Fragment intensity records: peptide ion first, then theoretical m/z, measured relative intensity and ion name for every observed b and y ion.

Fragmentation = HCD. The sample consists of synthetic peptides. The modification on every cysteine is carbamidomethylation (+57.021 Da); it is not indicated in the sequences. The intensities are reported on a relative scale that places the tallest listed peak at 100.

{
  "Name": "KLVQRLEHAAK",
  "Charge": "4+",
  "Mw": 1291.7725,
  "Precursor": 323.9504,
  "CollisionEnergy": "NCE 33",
  "peak_list": [[147.113, 100, "y(1)"], [218.150, 92, "y(2)"], [289.187, 61, "y(3)"], [526.304, 53, "y(9)++"], [476.770, 49, "y(8)++"], [426.246, 24, "y(4)"], [351.205, 10, "y(9)+++"], [555.289, 8, "y(5)"], [213.627, 6, "y(4)++"], [668.373, 6, "y(6)"], [502.804, 6, "b(8)++"], [434.274, 4, "b(7)++"], [867.541, 3, "b(7)"], [145.097, 2, "y(3)++"]]
}

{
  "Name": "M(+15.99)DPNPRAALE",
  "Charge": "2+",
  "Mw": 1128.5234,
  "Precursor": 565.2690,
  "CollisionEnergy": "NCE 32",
  "peak_list": [[867.468, 100, "y(8)"], [656.373, 46, "y(6)"], [263.070, 36, "b(2)"], [434.238, 30, "y(8)++"], [148.060, 16, "y(1)"], [869.393, 14, "b(8)"], [770.416, 14, "y(7)"], [261.145, 10, "y(2)"], [982.477, 10, "b(9)"], [982.495, 10, "y(9)"], [435.200, 8, "b(8)++"], [474.165, 2, "b(4)"], [360.122, 2, "b(3)"], [559.320, 2, "y(5)"], [399.682, 2, "b(7)++"], [491.742, 2, "b(9)++"], [491.751, 2, "y(9)++"], [798.356, 2, "b(7)"], [727.319, 1, "b(6)"], [364.163, 1, "b(6)++"], [328.690, 1, "y(6)++"], [571.218, 1, "b(5)"], [332.182, 1, "y(3)"]]
}

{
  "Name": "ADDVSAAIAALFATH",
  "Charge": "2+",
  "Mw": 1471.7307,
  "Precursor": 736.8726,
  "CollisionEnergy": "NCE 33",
  "peak_list": [[302.098, 100, "b(3)"], [156.077, 57, "y(1)"], [257.124, 34, "y(2)"], [475.230, 31, "y(4)"], [328.162, 27, "y(3)"], [187.071, 22, "b(2)"], [730.388, 21, "y(7)"], [659.351, 21, "y(6)"], [1072.579, 17, "y(11)"], [843.472, 16, "y(8)"], [588.314, 14, "y(5)"], [914.509, 13, "y(9)"], [985.547, 9, "y(10)"], [559.236, 9, "b(6)"], [630.273, 6, "b(7)"], [401.167, 5, "b(4)"], [488.199, 4, "b(5)"], [1171.647, 3, "y(12)"], [743.357, 3, "b(8)"]]
}